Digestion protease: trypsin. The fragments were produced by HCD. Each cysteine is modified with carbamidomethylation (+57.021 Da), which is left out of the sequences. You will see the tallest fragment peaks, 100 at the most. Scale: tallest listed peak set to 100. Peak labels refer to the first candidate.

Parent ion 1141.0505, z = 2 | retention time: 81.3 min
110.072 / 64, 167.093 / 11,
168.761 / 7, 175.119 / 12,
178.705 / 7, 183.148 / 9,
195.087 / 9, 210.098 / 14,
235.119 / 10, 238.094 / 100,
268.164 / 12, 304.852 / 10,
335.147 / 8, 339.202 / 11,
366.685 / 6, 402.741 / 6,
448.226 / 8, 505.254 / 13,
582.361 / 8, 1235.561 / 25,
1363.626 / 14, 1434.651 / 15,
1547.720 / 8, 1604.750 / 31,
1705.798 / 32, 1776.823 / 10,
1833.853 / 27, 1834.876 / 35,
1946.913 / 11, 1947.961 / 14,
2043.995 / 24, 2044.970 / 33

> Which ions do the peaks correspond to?
175.12 y1
1235.56 y9
1363.63 y10
1434.65 y11
1547.72 y12
1604.75 y13
1705.80 y14
1776.82 y15
1833.85 y16
1946.91 y17
2044.00 y18
238.09 b2
335.15 b3
448.23 b4
505.25 b5
210.10 a2
235.12 int HP
268.16 int PLG
339.20 int PLGA
110.07 H immonium

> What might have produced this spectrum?
1) [Carbamyl]-GHPLGATGLAQCAELCWQLR, probability 99%

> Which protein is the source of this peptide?
Sterol carrier protein 2 (SCP2, P22307), residues 354 to 373.